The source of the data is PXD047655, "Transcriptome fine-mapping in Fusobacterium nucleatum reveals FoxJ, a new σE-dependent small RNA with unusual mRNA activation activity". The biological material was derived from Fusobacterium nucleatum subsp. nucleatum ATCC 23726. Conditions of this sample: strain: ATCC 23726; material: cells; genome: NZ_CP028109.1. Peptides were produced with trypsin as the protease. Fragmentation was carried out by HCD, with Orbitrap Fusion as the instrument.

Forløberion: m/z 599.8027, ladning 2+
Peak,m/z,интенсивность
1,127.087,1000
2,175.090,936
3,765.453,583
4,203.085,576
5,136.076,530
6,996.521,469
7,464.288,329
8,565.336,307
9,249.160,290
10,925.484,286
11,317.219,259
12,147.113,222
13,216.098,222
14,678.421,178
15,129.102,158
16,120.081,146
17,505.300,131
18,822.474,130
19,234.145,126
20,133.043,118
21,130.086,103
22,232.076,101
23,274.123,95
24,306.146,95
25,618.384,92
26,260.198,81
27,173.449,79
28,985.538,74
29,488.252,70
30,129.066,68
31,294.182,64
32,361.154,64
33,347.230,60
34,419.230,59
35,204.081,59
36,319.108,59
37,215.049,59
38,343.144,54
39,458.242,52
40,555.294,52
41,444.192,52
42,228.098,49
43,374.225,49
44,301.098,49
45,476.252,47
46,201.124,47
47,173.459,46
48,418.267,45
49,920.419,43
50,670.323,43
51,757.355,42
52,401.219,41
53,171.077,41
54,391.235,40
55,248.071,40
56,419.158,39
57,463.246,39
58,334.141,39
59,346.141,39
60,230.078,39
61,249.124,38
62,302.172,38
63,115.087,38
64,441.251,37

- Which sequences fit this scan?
  AMAC[+57.0215]SLTFGLK [99%]

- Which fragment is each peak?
  a2 = 175.090, y7 = 765.453, b2 = 203.085, y9 = 996.521, y4 = 464.288, y5 = 565.336, y8 = 925.484, y3 = 317.219, y1 = 147.113, y6 = 678.421, y1-H2O = 129.102, F immonium = 120.081, C(cam) immonium = 133.043, y1-NH3 = 130.086, AC[+57.0215] internal = 232.076, b3 = 274.123, TFG internal = 306.146, y2 = 260.198, C[+57.0215]SL internal = 361.154, LTFG internal = 419.230, AC[+57.0215]-CO internal = 204.081, AC[+57.0215]S internal = 319.108, C[+57.0215]SL-H2O internal = 343.144, y7-H2O^2+ = 374.225, AC[+57.0215]S-H2O internal = 301.098, SL internal = 201.124, C[+57.0215]S internal = 248.071, y8^2+ = 463.246, TF internal = 249.124, SLT internal = 302.172

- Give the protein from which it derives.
  Na+/H+ antiporter family protein (HMPREF0397_0739, D5RC04), residues 140 to 150.

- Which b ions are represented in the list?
  b2 and b3.

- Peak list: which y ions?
  y1, y2, y3, y4, y5, y6, y7, y8 and y9.